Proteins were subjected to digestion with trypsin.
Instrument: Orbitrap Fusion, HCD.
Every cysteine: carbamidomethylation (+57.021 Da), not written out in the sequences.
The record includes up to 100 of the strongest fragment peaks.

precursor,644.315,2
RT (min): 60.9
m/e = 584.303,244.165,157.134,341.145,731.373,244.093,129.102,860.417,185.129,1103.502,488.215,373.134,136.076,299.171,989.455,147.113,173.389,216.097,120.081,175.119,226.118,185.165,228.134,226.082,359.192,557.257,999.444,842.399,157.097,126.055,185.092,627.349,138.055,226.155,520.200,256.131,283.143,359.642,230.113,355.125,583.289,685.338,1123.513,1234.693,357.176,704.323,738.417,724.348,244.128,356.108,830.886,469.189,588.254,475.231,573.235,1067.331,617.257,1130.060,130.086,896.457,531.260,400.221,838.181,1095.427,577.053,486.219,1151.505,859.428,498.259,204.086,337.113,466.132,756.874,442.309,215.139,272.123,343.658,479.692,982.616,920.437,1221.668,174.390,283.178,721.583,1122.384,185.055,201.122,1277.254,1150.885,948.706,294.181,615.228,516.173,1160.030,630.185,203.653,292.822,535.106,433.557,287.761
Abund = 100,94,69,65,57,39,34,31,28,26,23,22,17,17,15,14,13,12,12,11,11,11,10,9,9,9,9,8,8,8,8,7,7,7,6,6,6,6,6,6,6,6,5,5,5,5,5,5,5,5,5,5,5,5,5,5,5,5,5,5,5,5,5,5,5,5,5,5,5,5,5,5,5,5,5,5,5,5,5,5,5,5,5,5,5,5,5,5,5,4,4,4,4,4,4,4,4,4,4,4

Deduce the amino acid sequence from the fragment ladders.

Precursor: m/z 644.315; charge: 2+; neutral mass: 1286.615 Da.

The y ladder begins at 19.018 (water plus a proton) and is read from the C-terminus:
y1 147.113: +128.095 = K
y2 244.165: +97.052 = P
y3 359.192: +115.027 = D
y5 584.303: +225.111 = a gap that fits P + Q (order open)
y6 731.373: +147.070 = F
y7 860.417: +129.044 = E
y8 989.455: +129.038 = E
y9 1103.502: +114.047 = N
Remaining mass between the last y ion and MH+: 184.12 = a gap that fits A + L/I (order open)

Take a proton (1.007) as the start and read the b series from the N-terminus:
b2 185.129: +184.122 = a gap that fits A + L/I (order open)
b3 299.171: +114.042 = N
b5 557.257: +258.086 = maybe E + E
b6 704.323: +147.066 = F

Result: <gap 184.122>NEEF<gap 225.111>DPK, incomplete where a mass is shown.

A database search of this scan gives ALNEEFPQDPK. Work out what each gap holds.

The gap of 184.122 is AL, calculated 184.121.
The gap of 225.111 is PQ, calculated 225.111.
Peptide mass: 1286.614 Da (calculated).

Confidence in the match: very strong, 99%
Matched peaks:
* 120.081 = imm. F
* 129.102 = y1-H2O
* 130.086 = y1-NH3
* 147.113 = y1
* 157.134 = a2
* 185.129 = b2
* 216.097 = int(NE-CO)
* 226.082 = int(NE-H2O)
* 226.118 = int(PQ)
* 226.155 = y2-H2O
* 228.134 = int(LN)
* 244.093 = int(NE)
* 244.165 = y2
* 299.171 = b3
* 341.145 = int(PQD)
* 355.125 = int(NEE-H2O)
* 357.176 = int(LNE)
* 359.192 = y3
* 373.134 = int(NEE)
* 486.219 = int(LNEE)
* 488.215 = int(FPQD)
* 520.200 = int(NEEF)
* 557.257 = b5
* 584.303 = y5
* 704.323 = b6
* 731.373 = y6
* 842.399 = y7-H2O
* 860.417 = y7
* 989.455 = y8
* 1103.502 = y9
* 1123.513 = b10-H2O